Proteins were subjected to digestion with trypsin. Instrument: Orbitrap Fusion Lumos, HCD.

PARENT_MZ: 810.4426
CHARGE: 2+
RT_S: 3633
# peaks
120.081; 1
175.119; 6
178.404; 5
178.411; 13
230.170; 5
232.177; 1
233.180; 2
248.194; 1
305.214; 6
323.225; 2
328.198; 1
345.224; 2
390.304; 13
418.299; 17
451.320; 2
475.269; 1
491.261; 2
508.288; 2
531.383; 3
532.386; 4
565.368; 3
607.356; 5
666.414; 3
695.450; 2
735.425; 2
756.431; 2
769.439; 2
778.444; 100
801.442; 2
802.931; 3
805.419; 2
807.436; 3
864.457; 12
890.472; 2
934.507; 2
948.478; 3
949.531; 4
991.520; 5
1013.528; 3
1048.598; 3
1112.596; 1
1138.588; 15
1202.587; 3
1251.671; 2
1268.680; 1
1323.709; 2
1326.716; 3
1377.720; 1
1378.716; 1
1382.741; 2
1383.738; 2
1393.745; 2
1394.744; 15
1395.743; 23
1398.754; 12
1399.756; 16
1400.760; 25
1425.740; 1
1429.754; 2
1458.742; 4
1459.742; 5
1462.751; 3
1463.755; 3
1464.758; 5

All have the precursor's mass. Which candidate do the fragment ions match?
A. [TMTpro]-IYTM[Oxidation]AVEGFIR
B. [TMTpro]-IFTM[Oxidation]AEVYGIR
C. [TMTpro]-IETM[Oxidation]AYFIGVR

It is B, [TMTpro]-IFTM[Oxidation]AEVYGIR. Matching b and y ions: 3 for A, 11 for B and 3 for C.

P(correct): 0.99
Explained peaks: imm. F = 120.081, y1 = 175.119, intact tag = 305.214, y3-NH3 = 328.198, y3 = 345.224, a1 = 390.304, b1 = 418.299, y4-NH3 = 491.261, y4 = 508.288, b2 = 565.368, y5 = 607.356, b3 = 666.414, precursor-CH4SO^2+ = 778.444, precursor-H2O^2+ = 801.442, y7 = 807.436, y8-CH4SO = 890.472, b6-CH4SO = 949.531, y9-CH4SO = 991.520, b6 = 1013.528, b7-CH4SO = 1048.598, b7 = 1112.596, y10-CH4SO = 1138.588, y10 = 1202.587, b9-CH4SO = 1268.680